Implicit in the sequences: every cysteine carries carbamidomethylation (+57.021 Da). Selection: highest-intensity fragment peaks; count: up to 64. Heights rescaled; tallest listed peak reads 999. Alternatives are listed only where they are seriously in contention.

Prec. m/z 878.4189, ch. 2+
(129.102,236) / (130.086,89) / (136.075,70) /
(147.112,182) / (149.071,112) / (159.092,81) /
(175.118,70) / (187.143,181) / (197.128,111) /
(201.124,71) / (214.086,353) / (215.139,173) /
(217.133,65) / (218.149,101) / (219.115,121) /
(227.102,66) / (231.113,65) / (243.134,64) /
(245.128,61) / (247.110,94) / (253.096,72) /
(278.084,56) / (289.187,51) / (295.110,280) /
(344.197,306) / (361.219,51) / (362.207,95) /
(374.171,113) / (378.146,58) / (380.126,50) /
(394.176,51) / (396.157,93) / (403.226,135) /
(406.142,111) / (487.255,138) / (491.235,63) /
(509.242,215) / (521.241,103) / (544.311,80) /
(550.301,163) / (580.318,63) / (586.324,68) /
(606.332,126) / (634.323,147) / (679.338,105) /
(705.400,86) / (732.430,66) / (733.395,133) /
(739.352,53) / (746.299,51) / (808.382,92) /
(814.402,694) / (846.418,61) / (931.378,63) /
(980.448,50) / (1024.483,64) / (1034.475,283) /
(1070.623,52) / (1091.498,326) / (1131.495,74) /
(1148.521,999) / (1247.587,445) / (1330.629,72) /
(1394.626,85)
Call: LTFM[+15.9949]VGGPEEEFNAAK
Confidence: 99%
Modifications: oxidation on M4 | Monoisotopic mass: 1754.8185 Da | Intensity explained: 63% | Protein match: 3-hydroxyisobutyrate dehydrogenase (hibadhb, Q7SXJ4) | Location: 164-179 | Precursor neutral mass: 1754.823 Da
Annotation: 147.11 y1, 218.15 y2, 289.19 y3, 403.23 y4, 550.30 y5, 679.34 y6, 808.38 y7, 1034.48 y9, 1091.50 y10, 1148.52 y11, 1247.59 y12, 1394.63 y13, 215.14 b2, 362.21 b3, 509.24 b4, 129.10 y1-H2O, 130.09 y1-NH3, 201.12 y2-NH3, 1131.50 y11-NH3, 1330.63 y13-CH4SO, 197.13 b2-H2O, 344.20 b3-H2O, 491.24 b4-H2O, 544.31 b5-CH4SO, 187.14 a2, 846.42 precursor-CH4SO++, 219.12 internal-M[+15.9949]V-CO, 227.10 internal-PE, 247.11 internal-M[+15.9949]V, 295.11 internal-FM[+15.9949], 378.15 internal-TFM[+15.9949]-H2O, 394.18 internal-FM[+15.9949]V, 396.16 internal-TFM[+15.9949], 746.30 internal-PEEEFN

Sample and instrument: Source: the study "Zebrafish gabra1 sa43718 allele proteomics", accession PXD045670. Organism: Danio rerio. Sample details: material: whole brain homogenate. Proteolysis: trypsin. Mass spectrometer: Q Exactive.